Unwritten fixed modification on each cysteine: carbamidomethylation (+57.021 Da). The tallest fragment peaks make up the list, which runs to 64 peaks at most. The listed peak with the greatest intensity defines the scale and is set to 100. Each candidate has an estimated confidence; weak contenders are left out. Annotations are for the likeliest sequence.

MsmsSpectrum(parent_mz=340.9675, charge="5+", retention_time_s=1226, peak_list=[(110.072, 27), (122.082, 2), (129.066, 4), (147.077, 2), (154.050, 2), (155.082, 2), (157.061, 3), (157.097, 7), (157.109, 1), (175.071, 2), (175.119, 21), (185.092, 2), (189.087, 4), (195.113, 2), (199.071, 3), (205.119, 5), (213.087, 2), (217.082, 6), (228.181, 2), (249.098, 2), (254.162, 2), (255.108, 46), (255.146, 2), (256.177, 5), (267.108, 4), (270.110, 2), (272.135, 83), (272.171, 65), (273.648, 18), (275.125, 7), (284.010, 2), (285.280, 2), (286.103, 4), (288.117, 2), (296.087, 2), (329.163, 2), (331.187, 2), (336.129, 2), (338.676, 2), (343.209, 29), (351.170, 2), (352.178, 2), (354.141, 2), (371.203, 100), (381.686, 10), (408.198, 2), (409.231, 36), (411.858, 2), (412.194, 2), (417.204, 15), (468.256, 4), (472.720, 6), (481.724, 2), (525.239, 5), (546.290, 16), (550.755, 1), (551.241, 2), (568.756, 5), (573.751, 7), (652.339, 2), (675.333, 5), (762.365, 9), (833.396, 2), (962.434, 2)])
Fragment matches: y_1 +R 175.119, y_2 +P 272.171, y_3 +H 409.231, y_3++ 205.119, y_4 +H 546.290, y_4++ 273.648, y_5 +E 675.333, y_6 +S 762.365, y_6++ 381.686, y_7 +A 833.396, y_7++ 417.204, y_8 +E 962.434, y_8++ 481.724, y_9++ +S 525.239, y_10++ +S 568.756, y_11+++ +P 411.858, b_2 +DR 272.135, b_3 +V 371.203, b_4 +P 468.256, b_6 +PS 652.339, y_1-H2O 157.109, y_2-H2O 254.162, y_2-NH3 255.146, y_5-H2O++ 329.163, y_7-H2O++ 408.198, y_8-H2O++ 472.720, b_2-NH3 255.108, a_3 343.209, internal-SS-CO 147.077, internal-SS-H2O 157.061, internal-PS-CO 157.097, internal-SS 175.071, internal-PS 185.092, internal-SE-CO 189.087, internal-PP 195.113, internal-SE-H2O 199.071, internal-SE 217.082, internal-RV-CO 228.181, internal-EH-H2O 249.098, internal-RV 256.177, internal-EH 267.108, internal-SEA-H2O 270.110, internal-HH 275.125, internal-SEA 288.117, internal-SEH-H2O 336.129, internal-SEH 354.141, immonium H 110.072, y_11+++ M+1 412.194
Putative peptide: DRVPPSSEASEHHPR [0.99]
Modified residues: none
Formula: C70H109N25O25
Mass error: -0.9 ppm
Explained intensity: 93%
Backbone bonds with an ion: 13 of 14
Organism: Homo sapiens
Observed mass: 1699.801 Da

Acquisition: The sample derives from Homo sapiens. Proteins were subjected to digestion with trypsin. Fragmentation mode: HCD.